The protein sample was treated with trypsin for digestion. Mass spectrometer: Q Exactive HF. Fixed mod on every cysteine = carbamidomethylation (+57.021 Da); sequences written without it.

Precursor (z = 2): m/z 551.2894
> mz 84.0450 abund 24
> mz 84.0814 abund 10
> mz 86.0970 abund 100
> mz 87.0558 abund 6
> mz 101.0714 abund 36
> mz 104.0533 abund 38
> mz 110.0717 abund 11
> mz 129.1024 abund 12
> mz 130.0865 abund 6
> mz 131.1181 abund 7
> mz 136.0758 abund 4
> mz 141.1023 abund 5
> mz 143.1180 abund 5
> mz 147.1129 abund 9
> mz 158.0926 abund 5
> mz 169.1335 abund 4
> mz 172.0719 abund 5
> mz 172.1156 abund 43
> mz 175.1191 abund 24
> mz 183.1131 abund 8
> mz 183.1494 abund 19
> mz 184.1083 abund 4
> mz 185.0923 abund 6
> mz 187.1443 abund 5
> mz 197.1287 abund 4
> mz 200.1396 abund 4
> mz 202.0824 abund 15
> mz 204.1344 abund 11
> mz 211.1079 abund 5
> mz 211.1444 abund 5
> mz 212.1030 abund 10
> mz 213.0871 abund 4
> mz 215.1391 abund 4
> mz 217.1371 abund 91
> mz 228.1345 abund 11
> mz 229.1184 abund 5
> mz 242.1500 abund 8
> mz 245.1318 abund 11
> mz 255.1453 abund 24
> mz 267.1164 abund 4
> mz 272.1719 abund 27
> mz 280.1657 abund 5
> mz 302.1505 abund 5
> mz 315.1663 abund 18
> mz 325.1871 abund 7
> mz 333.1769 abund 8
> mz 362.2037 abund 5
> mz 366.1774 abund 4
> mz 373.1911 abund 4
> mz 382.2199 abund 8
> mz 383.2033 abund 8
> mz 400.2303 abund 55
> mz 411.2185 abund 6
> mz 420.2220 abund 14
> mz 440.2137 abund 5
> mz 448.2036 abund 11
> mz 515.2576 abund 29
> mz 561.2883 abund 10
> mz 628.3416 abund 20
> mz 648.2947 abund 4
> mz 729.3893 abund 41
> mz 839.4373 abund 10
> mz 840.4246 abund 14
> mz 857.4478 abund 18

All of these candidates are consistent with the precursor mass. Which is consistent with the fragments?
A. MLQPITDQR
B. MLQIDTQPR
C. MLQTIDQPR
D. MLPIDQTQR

C: MLQTIDQPR.

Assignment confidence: very high, 99%
Matched peaks:
84.05,imm. Q-17
86.10,imm. L/I
101.07,imm. Q
104.05,imm. M
158.09,y1-17
175.12,y1
187.14,internal TI-28
197.13,internal TI-18
215.14,internal TI
217.14,a2
229.12,internal ID
242.15,internal LQ
245.13,b2
255.15,y2-17
272.17,y2
373.19,b3
382.22,y3-18
383.20,y3-17
400.23,y3
420.22,y7-18(2+)
515.26,y4
628.34,y5
729.39,y6
839.44,y7-18
840.42,y7-17
857.45,y7